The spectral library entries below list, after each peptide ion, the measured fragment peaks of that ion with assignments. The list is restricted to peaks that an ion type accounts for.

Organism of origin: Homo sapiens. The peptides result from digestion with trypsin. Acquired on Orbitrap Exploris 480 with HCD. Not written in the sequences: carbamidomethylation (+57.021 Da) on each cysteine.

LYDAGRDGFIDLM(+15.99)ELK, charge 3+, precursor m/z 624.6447
120.08 ... 0.21 immonium F
129.10 ... 0.13 y1-H2O
130.09 ... 0.12 y1-NH3
136.08 ... 0.57 immonium Y
147.11 ... 0.17 y1
249.16 ... 0.63 a2
260.20 ... 0.13 y2
277.15 ... 0.14 b2
389.24 ... 0.04 y3
392.18 ... 0.06 b3
612.29 ... 0.04 b11(2+)
649.36 ... 0.09 y5
705.36 ... 0.08 y12(2+)
708.88 ... 0.07 y13-CH4SO(2+)
740.88 ... 0.33 y13(2+)
764.39 ... 0.14 y6
766.39 ... 0.31 y14-CH4SO(2+)
789.39 ... 0.10 y14-H2O(2+)
798.39 ... 1.00 y14(2+)
847.92 ... 0.14 y15-CH4SO(2+)
879.92 ... 0.48 y15(2+)
995.45 ... 0.06 b9
Confidence in the match: 99%